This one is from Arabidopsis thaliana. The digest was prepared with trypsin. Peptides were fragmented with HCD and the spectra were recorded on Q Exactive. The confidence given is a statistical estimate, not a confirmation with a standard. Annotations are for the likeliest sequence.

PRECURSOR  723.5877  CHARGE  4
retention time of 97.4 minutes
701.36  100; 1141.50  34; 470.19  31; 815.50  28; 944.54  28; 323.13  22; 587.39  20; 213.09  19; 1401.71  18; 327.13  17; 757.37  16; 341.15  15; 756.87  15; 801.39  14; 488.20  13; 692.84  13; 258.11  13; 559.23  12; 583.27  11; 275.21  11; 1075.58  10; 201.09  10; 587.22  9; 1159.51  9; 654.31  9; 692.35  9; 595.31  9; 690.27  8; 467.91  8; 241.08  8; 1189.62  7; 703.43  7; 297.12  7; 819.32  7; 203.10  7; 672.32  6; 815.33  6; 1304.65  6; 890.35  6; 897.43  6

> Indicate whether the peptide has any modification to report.
No reportable modification.

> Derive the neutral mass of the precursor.
Take the m/z, subtract 1.00728, multiply what remains by 4, and you get 2890.322 Da.

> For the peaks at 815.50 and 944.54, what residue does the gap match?
Peak-to-peak difference 129.04; matches glutamate (E), residue mass 129.04.

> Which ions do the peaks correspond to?
201.09 int AE; 203.10 a2+; 213.09 b2-H2O+; 258.11 int QE; 275.21 y2+; 327.13 int PDN; 341.15 b3-H2O+; 467.91 y12+++; 470.19 b4-H2O+; 488.20 b4+; 583.27 b5-H2O+; 587.22 int PDNME; 587.39 y5+; 595.31 y10++; 654.31 b6-H2O+; 672.32 b6+; 692.35 y12-H2O++; 692.84 y12-NH3++; 701.36 y12++; 756.87 y13-H2O++; 757.37 y13-H2O++ isotope; 801.39 y14++; 815.50 y7+; 897.43 b8-H2O+; 944.54 y8+; 1075.58 y9+; 1141.50 b10-H2O+; 1159.51 b10+; 1189.62 y10+; 1304.65 y11+; 1401.71 y12+

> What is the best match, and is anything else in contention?
ETQELAKDEDMAEPDNMEIDAQIKK
ID confidence: 99%

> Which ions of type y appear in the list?
y2, y5, y7, y8, y9, y10, y11, y12 and y14.

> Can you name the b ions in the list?
b4, b6 and b10.

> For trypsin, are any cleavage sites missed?
The count is 2, after K7 and K24.

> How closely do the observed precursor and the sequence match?
theoretical_mz=723.5876; error=+0.2 ppm.